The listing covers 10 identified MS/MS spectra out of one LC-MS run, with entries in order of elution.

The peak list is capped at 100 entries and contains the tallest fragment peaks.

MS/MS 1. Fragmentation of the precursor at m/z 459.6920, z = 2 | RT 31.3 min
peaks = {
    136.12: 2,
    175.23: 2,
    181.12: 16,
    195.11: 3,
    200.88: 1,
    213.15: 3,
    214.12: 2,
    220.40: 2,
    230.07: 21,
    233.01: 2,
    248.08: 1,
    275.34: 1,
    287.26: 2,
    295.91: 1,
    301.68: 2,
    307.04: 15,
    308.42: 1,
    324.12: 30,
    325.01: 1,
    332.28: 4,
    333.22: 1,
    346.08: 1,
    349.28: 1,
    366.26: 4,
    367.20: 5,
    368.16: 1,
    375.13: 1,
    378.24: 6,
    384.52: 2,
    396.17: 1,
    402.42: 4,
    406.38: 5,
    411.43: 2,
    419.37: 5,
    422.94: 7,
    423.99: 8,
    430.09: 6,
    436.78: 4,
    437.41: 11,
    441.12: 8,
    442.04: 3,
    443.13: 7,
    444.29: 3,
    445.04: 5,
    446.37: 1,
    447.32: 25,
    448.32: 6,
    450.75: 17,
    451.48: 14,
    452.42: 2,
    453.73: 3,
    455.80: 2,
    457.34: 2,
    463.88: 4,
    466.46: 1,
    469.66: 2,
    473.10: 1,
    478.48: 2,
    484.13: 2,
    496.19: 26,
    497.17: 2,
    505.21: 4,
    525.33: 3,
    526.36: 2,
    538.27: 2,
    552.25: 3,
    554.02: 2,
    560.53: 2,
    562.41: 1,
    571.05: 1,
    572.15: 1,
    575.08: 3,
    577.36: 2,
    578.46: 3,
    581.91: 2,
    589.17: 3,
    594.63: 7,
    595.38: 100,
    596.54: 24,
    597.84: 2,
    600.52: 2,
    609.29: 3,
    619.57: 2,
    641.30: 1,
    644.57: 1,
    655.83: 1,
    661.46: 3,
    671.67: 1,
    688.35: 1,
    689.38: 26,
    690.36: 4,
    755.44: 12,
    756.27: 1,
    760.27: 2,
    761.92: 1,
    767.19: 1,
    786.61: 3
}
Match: YC(cam)VEHPN (99%)
PTMs: carbamidomethylation on C2; Precursor neutral mass: 917.369 Da; Termini: one end was not made by the enzyme
Marked peaks:
213.15 y2-17
230.07 y2
324.12 b2
367.20 y3
368.16 y3 iso1
450.75 precursor-18^2+
496.19 y4
497.17 y4 iso1
552.25 b4
595.38 y5
596.54 y5 iso1
689.38 b5
690.36 b5 iso1
755.44 y6
756.27 y6 iso1

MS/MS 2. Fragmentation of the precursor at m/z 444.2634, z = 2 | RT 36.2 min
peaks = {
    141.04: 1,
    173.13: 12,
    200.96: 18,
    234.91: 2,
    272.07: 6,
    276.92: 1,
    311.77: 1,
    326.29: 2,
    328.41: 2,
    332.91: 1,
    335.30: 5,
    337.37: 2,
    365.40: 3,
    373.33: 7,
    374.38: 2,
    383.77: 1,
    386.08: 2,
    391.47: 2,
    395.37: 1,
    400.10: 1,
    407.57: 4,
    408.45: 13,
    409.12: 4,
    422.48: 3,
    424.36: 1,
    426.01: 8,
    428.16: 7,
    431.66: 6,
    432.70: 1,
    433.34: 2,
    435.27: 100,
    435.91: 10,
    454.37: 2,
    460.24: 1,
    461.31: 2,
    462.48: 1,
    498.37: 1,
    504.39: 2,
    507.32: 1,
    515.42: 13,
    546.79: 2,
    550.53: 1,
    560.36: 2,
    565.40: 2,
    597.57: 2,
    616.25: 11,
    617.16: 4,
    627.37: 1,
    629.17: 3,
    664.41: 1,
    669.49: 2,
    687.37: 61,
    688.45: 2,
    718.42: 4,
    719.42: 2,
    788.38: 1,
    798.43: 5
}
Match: SLATSKPLA (98%)
PTMs: none; Precursor neutral mass: 886.512 Da; Termini: one end was not made by the enzyme
Marked peaks:
173.13 a2
200.96 b2
272.07 b3
373.33 b4
374.38 b4 iso1
428.16 y4
435.27 precursor-18^2+
515.42 y5
560.36 a6
616.25 y6
617.16 y6 iso1
687.37 y7
688.45 y7 iso1
798.43 b8

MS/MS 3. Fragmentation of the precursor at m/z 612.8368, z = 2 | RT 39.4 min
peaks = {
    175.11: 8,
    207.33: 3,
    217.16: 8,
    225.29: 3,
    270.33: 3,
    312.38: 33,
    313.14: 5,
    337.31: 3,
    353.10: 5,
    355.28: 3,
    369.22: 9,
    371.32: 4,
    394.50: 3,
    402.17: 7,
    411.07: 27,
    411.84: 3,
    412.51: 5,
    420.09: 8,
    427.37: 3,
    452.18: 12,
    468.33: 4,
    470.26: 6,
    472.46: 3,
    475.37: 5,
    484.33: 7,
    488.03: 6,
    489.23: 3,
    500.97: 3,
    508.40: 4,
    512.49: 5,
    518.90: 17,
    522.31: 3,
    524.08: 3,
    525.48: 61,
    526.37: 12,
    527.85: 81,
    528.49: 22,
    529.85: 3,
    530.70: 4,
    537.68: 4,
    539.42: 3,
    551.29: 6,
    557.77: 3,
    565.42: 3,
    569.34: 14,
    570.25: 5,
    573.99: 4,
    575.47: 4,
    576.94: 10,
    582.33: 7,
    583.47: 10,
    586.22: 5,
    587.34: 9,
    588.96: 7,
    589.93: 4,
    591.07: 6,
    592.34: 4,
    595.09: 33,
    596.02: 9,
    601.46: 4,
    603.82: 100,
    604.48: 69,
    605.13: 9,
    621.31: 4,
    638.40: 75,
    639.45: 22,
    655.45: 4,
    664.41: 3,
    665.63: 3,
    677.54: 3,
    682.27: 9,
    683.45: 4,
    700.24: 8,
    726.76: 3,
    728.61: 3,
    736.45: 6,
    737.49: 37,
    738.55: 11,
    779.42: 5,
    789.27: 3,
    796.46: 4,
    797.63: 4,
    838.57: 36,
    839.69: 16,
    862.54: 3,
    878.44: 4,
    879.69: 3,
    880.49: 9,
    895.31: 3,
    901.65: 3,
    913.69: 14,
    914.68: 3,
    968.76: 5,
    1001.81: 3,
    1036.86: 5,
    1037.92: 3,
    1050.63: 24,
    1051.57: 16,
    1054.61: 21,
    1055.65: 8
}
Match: AVSETVLNVHR (99%)
PTMs: none; Precursor neutral mass: 1223.659 Da; Termini: one end was not made by the enzyme
Marked peaks:
175.11 y1
312.38 y2
369.22 b4-18
470.26 b5-18
518.90 y9-18^2+
525.48 y4
526.37 y4 iso1
527.85 y9^2+
569.34 b6-18
570.25 b6-18 iso1
587.34 b6
603.82 precursor-18^2+
638.40 y5
639.45 y5 iso1
737.49 y6
738.55 y6 iso1
796.46 b8-18
838.57 y7
839.69 y7 iso1
913.69 b9
914.68 b9 iso1
1050.63 b10
1051.57 b10 iso1
1054.61 y9
1055.65 y9 iso1

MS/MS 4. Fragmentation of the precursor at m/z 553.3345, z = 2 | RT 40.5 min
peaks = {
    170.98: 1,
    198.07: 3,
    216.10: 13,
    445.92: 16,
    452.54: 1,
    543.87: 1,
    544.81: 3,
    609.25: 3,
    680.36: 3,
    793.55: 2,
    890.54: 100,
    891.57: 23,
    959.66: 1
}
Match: SKPLASIYVK (99%)
PTMs: none; Precursor neutral mass: 1104.654 Da; Termini: one end was not made by the enzyme
Marked peaks:
198.07 b2-18
216.10 b2
445.92 y8^2+
609.25 y5
793.55 y7
890.54 y8
891.57 y8 iso1
959.66 b9

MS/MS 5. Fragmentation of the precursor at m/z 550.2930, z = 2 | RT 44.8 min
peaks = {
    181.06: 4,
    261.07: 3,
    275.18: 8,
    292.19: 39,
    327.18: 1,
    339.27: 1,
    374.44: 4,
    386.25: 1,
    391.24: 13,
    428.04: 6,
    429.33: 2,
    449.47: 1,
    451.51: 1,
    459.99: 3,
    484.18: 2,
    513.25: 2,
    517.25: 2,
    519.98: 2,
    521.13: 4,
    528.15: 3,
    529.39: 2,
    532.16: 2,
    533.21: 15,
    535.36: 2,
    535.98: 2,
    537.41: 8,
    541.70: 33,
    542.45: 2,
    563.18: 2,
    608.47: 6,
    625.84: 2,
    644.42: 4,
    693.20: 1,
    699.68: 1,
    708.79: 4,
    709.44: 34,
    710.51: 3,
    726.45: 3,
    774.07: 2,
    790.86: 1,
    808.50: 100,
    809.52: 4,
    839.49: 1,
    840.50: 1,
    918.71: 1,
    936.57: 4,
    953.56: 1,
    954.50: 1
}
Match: YQVTAYLNK (99%)
PTMs: none; Precursor neutral mass: 1098.571 Da; Termini: one end was not made by the enzyme
Marked peaks:
261.07 y2
275.18 b2-17
292.19 b2
374.44 y3
391.24 b3
459.99 y8-18^2+
535.36 a5
537.41 y4
541.70 precursor-18^2+
608.47 y5
709.44 y6
710.51 y6 iso1
726.45 b6
808.50 y7
809.52 y7 iso1
839.49 b7
953.56 b8

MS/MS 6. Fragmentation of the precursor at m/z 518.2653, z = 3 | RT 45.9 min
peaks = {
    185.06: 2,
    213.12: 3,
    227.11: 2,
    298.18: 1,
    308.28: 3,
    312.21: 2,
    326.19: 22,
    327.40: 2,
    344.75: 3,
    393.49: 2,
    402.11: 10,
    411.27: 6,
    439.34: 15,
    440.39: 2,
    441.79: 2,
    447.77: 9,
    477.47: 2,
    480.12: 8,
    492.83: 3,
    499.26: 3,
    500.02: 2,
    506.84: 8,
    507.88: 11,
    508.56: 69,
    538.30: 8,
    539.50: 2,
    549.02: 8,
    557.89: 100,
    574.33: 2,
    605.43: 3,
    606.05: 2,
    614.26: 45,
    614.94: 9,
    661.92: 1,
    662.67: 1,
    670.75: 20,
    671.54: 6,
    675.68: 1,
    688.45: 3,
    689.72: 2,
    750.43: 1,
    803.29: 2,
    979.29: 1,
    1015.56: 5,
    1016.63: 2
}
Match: DPIIVPDN(deam)NYVHR (95%)
PTMs: deamidation on N8; Precursor neutral mass: 1551.774 Da
Marked peaks:
185.06 a2
213.12 b2
308.28 b3-18
326.19 b3
344.75 y5^2+
402.11 y6^2+
411.27 y3
439.34 b4
440.39 b4 iso1
447.77 y11^3+
480.12 y12^3+
499.26 y8-18^2+
508.56 y8^2+
538.30 b5
539.50 b5 iso1
549.02 y9-18^2+
557.89 y9^2+
574.33 y4
605.43 y10-18^2+
614.26 y10^2+
670.75 y11^2+
688.45 y5
750.43 b7
803.29 y6
1015.56 y8
1016.63 y8 iso1

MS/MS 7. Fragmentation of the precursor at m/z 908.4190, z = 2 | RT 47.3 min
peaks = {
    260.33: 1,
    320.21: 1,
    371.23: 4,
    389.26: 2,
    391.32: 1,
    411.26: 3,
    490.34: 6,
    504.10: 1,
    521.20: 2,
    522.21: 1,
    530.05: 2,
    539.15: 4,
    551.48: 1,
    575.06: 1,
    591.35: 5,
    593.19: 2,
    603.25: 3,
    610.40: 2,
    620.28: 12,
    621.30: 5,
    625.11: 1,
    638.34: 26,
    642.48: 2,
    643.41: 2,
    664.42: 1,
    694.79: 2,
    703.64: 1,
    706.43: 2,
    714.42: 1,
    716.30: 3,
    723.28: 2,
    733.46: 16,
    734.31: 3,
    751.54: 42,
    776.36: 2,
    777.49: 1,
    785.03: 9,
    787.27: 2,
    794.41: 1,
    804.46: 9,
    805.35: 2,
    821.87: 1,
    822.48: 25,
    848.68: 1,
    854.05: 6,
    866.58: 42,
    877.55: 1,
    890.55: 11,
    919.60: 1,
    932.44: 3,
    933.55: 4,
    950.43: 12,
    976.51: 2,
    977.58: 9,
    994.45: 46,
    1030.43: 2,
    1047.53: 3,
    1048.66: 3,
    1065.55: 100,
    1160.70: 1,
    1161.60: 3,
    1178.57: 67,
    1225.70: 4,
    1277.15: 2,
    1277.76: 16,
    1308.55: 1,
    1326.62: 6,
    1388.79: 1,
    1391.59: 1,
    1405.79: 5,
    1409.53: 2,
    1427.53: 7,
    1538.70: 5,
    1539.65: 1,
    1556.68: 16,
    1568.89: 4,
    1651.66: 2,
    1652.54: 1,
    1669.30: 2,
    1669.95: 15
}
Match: SC(cam)YQVLAQDC(cam)TTELK (99%)
PTMs: carbamidomethylation on C2 and carbamidomethylation on C10; Precursor neutral mass: 1814.823 Da; Termini: one end was not made by the enzyme
Marked peaks:
371.23 y3-18
389.26 y3
411.26 b3
490.34 y4
521.20 b4-18
539.15 b4
591.35 y5
610.40 a5
620.28 b5-18
638.34 b5
733.46 b6-18 or y6-18
751.54 y6 or b6
785.03 y13^2+
804.46 b7-18
822.48 b7
866.58 y7
932.44 b8-18
933.55 b8-17
950.43 b8
976.51 y8-18
977.58 y8-17
994.45 y8
1065.55 y9
1161.60 y10-17
1178.57 y10
1225.70 b10
1277.76 y11
1326.62 b11
1405.79 y12
1409.53 b12-18
1427.53 b12
1538.70 b13-18
1556.68 b13
1568.89 y13
1651.66 b14-18
1652.54 b14-18 iso1
1669.95 b14

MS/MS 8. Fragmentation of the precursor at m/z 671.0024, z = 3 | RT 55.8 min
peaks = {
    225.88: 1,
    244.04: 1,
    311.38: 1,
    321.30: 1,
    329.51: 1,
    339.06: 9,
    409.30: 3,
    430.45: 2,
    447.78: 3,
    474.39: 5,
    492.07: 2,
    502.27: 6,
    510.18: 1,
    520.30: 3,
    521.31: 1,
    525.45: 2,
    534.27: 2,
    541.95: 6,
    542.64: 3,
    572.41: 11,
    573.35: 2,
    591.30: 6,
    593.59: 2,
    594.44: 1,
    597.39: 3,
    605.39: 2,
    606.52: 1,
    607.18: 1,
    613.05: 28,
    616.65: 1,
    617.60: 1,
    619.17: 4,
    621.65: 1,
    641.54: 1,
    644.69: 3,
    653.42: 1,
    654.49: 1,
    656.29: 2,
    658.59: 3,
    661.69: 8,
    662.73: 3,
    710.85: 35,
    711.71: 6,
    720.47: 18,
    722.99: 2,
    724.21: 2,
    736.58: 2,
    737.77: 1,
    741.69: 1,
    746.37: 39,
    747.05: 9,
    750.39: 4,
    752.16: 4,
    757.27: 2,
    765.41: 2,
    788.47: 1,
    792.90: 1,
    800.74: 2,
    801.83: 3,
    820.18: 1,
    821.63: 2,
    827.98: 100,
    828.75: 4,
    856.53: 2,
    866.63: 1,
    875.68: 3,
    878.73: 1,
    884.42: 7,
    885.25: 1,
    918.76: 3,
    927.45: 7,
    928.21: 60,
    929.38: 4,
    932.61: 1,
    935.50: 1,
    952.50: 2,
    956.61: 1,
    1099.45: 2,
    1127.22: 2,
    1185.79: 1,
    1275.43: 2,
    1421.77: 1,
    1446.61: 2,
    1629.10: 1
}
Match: GVSLYAPSHGLQ(deam)EVYFDK (99%)
PTMs: deamidation on Q12; Precursor neutral mass: 2009.985 Da
Marked peaks:
339.06 b4-18
409.30 y3
447.78 b9-18^2+
474.39 y12^3+
502.27 b5-18
520.30 b5
521.31 b5 iso1
572.41 y4
591.30 b6
597.39 b12-18^2+
613.05 y16-18^3+
710.85 y12^2+
720.47 b14^2+
746.37 y13^2+
801.83 b15^2+
827.98 y14^2+
884.42 y15^2+
928.21 y16^2+
1099.45 y9

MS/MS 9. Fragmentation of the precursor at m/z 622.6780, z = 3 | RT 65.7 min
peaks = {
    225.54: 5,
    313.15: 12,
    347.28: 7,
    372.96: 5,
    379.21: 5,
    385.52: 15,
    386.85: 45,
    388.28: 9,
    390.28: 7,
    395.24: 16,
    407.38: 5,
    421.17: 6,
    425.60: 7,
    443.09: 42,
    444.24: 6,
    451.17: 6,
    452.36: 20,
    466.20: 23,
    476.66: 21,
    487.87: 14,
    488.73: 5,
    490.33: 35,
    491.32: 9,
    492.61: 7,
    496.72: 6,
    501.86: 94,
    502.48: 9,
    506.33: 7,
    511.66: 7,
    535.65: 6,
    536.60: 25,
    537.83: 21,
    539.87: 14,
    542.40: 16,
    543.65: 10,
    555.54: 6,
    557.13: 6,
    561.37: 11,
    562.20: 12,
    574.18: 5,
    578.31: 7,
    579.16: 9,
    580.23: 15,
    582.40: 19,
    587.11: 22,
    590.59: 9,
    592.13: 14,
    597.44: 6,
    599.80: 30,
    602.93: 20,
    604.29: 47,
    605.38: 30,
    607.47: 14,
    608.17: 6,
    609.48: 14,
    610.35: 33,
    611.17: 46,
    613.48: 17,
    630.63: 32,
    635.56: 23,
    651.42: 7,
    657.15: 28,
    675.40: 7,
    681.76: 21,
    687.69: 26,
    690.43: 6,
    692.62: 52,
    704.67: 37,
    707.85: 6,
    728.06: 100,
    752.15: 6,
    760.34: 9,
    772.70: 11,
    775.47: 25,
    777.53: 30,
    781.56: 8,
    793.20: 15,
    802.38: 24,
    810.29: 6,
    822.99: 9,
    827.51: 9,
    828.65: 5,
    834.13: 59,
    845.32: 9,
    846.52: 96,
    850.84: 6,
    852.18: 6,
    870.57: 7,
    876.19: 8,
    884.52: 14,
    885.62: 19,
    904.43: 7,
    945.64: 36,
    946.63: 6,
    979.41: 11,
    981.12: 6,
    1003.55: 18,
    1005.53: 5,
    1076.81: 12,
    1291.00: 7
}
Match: QALVAAVHMVAADLETVK (99%)
PTMs: none; Precursor neutral mass: 1865.012 Da; Termini: one end was not made by the enzyme
Marked peaks:
313.15 b3
347.28 y3
388.28 y7^2+
395.24 b4-17
452.36 b9-18^2+
501.86 b10-18^2+
580.23 y17^3+
607.47 y11^2+
630.63 b13-18^2+
657.15 y12^2+
692.62 y13^2+
704.67 y6
728.06 y14^2+
760.34 b15^2+
775.47 y7
777.53 y15^2+
834.13 y16^2+
846.52 y8
945.64 y9
946.63 y9 iso1
1076.81 y10

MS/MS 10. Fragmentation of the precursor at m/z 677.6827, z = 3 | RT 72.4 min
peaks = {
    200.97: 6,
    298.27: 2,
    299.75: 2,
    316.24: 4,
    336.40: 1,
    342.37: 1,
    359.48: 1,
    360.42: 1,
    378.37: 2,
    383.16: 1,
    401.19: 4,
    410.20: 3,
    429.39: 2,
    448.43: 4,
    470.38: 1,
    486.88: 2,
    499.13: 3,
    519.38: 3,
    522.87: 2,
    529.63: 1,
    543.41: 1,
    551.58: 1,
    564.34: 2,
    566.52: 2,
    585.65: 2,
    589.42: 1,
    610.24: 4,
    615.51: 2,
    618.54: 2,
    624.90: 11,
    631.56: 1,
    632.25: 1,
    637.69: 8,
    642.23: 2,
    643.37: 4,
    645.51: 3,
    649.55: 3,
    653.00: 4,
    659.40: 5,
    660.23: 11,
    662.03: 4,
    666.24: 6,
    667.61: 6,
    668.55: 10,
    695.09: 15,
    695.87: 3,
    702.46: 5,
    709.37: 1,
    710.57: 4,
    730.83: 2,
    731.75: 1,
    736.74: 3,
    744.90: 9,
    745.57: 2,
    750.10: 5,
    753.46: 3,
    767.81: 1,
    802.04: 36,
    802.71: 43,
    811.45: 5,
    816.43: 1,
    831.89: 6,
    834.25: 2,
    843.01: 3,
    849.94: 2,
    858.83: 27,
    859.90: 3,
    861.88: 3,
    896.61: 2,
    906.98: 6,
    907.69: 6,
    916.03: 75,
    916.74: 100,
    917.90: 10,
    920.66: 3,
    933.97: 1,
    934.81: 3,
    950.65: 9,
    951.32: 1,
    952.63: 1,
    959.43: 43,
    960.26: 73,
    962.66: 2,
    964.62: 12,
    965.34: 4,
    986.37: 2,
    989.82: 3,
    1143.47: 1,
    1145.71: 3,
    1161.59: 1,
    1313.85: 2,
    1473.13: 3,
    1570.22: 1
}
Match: ISDIDVDLYTEDHGVIVK (99%)
PTMs: none; Precursor neutral mass: 2030.026 Da
Marked peaks:
200.97 b2
298.27 b3-18
316.24 b3
401.19 a4
429.39 b4
637.69 y11^2+
643.37 b6
695.09 y12^2+
802.04 y14^2+
858.83 y15^2+
896.61 y8
906.98 y16-18^2+
916.03 y16^2+
950.65 y17-18^2+
959.43 y17^2+

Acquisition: The sample analysed here came from Oncorhynchus mykiss. The study measures proteome changes in rainbow trout eggs across the oocyte-to-zygote transition using label-free quantification. Eggs from six females were sampled unfertilized and at 50 min, 200 min and 15 h after fertilization. Conditions of this sample: material: egg; extract: 1% SDS lysate, in-gel trypsin digest. Proteins were digested with trypsin. Which instrument and fragmentation? LTQ Orbitrap Elite and CID. The fragment scans are low resolution (about ±0.5 m/z).